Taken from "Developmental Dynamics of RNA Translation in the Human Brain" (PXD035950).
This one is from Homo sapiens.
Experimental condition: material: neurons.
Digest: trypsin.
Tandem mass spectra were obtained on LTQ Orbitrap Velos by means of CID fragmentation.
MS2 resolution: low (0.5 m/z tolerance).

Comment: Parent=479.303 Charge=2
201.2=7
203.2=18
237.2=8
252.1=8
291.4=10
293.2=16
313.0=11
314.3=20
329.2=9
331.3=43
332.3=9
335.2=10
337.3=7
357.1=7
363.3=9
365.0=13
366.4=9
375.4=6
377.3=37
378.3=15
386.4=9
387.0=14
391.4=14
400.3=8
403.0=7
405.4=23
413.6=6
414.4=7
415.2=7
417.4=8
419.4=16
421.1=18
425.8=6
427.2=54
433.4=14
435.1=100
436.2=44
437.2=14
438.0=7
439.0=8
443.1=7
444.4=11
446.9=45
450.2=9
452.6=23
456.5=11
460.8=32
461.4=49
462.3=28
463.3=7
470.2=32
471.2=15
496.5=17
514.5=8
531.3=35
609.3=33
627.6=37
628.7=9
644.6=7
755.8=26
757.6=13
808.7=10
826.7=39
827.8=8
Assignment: TVLLSIQAL
Confidence in the match: fairly confident
PTMs: none
Monoisotopic mass: 956.5906 Da
Backbone bonds with an ion: 7 of 8
Neutral mass: 956.591 Da
Explained peaks:
203.2  y2
331.3  y3
444.4  y4
531.3  y5
644.6  y6
757.6  y7
201.2  b2
314.3  b3
427.2  b4
514.5  b5
627.6  b6
755.8  b7
826.7  b8
496.5  b5-H2O
808.7  b8-H2O
470.2  prec-H2O++
628.7  b6 M+1
827.8  b8 M+1